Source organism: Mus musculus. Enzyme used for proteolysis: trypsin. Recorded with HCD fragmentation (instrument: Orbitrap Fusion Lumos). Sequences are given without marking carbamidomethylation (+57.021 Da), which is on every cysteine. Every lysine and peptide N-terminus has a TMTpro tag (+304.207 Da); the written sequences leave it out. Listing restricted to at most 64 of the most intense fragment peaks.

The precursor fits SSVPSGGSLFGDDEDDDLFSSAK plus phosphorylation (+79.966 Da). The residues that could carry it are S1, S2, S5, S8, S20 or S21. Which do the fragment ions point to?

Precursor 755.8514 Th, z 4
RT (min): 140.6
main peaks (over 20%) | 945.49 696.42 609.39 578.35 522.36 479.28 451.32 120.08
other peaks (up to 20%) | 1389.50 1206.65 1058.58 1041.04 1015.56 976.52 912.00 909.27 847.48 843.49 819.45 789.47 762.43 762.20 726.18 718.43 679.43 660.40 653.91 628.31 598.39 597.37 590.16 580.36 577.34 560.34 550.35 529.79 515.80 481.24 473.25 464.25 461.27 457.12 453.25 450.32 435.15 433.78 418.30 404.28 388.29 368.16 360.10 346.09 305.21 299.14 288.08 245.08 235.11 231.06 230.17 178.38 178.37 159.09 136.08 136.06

Agreement with b5 at 762.43 and b6 at 819.45 is found for S8 but not for S5. S8, not S2, is consistent with b2 at 479.28, b3 at 578.35 and b5 at 762.43. The observation of b2 at 479.28, b3 at 578.35 and b5 at 762.43 is consistent with S8 and inconsistent with S1. Result: site S8, SSVPSGGS[Phospho]LFGDDEDDDLFSSAK.

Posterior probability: 0.98
Labelled peaks:
immonium F 120.08
int(DD) 231.06
int(FS) 235.11
int(DE) 245.08
int(GDD) 288.08
int(PSGG) 299.14
tag ion 305.21
int(DDD) 346.09
int(DDE) 360.10
int(FGDD) 435.15
y1 451.32
b2-H2O 461.27
b2 479.28
y2 522.36
a3 550.35
b3-H2O 560.34
b3 578.35
y3 609.39
y4 696.42
b5 762.43
b6 819.45
y5 843.49
b8-H3PO4 945.49
b9-H3PO4 1058.58